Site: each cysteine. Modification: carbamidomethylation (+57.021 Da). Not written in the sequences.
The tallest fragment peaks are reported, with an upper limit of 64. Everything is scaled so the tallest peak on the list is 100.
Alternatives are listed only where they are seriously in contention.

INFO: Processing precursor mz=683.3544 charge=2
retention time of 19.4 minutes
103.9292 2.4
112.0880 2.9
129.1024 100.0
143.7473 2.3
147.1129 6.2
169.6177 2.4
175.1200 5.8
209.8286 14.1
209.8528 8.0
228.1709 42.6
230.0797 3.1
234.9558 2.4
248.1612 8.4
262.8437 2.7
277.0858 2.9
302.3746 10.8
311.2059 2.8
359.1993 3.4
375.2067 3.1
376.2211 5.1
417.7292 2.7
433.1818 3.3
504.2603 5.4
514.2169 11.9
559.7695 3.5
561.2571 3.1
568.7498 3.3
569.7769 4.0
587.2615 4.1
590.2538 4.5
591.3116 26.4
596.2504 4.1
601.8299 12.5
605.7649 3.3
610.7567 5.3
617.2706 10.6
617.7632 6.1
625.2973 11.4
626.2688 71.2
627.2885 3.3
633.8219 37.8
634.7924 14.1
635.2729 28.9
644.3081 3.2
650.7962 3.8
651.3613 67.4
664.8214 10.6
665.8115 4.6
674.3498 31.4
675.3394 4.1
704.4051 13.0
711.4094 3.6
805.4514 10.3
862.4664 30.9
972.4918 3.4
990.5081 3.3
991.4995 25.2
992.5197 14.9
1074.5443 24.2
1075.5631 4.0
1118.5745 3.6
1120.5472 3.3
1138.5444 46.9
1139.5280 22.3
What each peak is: 129.10: y(1)-H2O, 651.36: precursor-CH4SO(2+), 1138.54: y(10), 228.17: b(2), 633.82: y(11)(2+), 674.35: precursor-H2O(2+), 862.47: y(8), 591.31: y(5), 991.50: y(9), 1074.54: y(10)-CH4SO, 704.41: y(6), 805.45: y(7), 248.16: y(2), 147.11: y(1), 376.22: y(3), 569.78: y(10)(2+), 711.41: b(7)-CH4SO, 359.20: y(3)-NH3, 972.49: b(9)-H2O, 1120.55: y(10)-H2O, 990.51: b(9), 644.31: b(6)-H2O, 561.26: y(10)-NH3(2+), 375.21: b(3), 311.21: b(3)-CH4SO
Proposed peptides:
- VKM(ox)EGTISQQTK - secure
Mods: oxidation on M3
Chemical formula: C56H100N16O21S
Monoisotopic mass: 1364.6970 Da
Mass error: -2.0 ppm
Share of listed intensity explained: 60%
Cleavages seen: 10 of 11
Protein: Citron Rho-interacting kinase (CIT, O14578)
Position in protein: 1210-1221
Species: Homo sapiens
Observed mass: 1364.694 Da
Order not fixed by the main ion series: S8-Q9

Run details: This one is from Homo sapiens. Recorded for this sample: material: cultured breast cancer cells; fraction: 01. Peptides were generated by digestion with trypsin. Dissociation method: HCD.